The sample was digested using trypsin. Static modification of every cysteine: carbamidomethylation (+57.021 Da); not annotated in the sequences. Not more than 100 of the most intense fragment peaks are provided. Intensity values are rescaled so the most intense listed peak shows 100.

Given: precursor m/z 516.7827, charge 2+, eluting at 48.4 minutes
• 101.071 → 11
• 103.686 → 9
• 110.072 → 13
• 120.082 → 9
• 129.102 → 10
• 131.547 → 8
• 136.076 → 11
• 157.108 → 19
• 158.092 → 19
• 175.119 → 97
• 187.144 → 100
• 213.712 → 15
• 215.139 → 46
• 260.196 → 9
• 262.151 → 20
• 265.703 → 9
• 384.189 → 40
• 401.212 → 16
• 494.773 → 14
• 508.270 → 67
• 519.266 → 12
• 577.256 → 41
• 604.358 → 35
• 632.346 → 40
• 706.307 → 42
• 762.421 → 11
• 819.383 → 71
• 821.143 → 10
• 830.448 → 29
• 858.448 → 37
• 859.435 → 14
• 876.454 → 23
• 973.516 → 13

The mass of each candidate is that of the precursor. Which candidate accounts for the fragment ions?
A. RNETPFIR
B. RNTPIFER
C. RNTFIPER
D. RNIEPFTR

C; RNTFIPER. Matches among the b and y ions: 4 for A, 4 for B, 7 for C and 4 for D.

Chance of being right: 99%
What each peak is: 120.082 = F immonium, 157.108 = y1-H2O, 158.092 = y1-NH3, 175.119 = y1, 384.189 = y3-NH3, 401.212 = y3, 508.270 = prec-NH3++, 519.266 = b4, 604.358 = a5, 632.346 = b5, 762.421 = y6, 830.448 = a7, 858.448 = b7, 859.435 = y7-NH3, 876.454 = y7